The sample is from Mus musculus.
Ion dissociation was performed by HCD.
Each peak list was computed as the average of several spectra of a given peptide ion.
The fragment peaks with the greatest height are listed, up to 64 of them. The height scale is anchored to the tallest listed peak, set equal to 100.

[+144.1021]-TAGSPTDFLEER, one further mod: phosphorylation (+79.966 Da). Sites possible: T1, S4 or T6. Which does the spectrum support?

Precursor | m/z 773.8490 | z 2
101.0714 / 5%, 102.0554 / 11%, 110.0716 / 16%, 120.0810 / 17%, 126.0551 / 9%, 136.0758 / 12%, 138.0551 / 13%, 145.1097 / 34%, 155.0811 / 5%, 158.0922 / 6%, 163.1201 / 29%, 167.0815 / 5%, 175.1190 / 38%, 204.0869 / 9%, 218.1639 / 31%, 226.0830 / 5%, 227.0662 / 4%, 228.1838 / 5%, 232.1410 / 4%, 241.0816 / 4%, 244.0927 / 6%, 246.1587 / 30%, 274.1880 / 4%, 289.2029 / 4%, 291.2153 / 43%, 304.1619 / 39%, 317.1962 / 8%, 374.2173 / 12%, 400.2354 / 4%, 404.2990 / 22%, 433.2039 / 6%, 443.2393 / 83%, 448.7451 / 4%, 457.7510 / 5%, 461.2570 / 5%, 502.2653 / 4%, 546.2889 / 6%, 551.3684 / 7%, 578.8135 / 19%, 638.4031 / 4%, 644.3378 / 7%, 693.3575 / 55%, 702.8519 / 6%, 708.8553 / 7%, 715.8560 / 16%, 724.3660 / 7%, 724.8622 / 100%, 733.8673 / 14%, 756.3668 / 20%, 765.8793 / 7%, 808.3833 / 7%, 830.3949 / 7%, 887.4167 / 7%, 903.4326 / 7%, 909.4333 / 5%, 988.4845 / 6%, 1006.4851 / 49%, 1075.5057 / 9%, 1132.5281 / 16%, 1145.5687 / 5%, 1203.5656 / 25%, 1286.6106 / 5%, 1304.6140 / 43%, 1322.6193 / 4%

Putting the modification on S4 matches y7 at 909.4333 and y8 at 1006.4851; putting it on T6 does not. The modification must be on S4, not on T1, to fit b1 at 246.1587, b2 at 317.1962 and b3 at 374.2173. The modified site is S4, giving [+144.1021]-TAGS[+79.9663]PTDFLEER.

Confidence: 99%
Interpreted peaks:
175.1190	y1
304.1619	y2
433.2039	y3
546.2889	y4
693.3575	y5
808.3833	y6
909.4333	y7
1006.4851	y8
246.1587	b1
317.1962	b2
374.2173	b3
158.0922	y1-NH3
1075.5057	y9-H3PO4
1132.5281	y10-H3PO4
1203.5656	y11-H3PO4
443.2393	b4-H3PO4
756.3668	b7-H3PO4
903.4326	b8-H3PO4
1145.5687	b10-H3PO4
218.1639	a1
289.2029	a2
724.8622	parent-H3PO4(2+)
102.0554	E immonium
120.0810	F immonium
145.1097	intact tag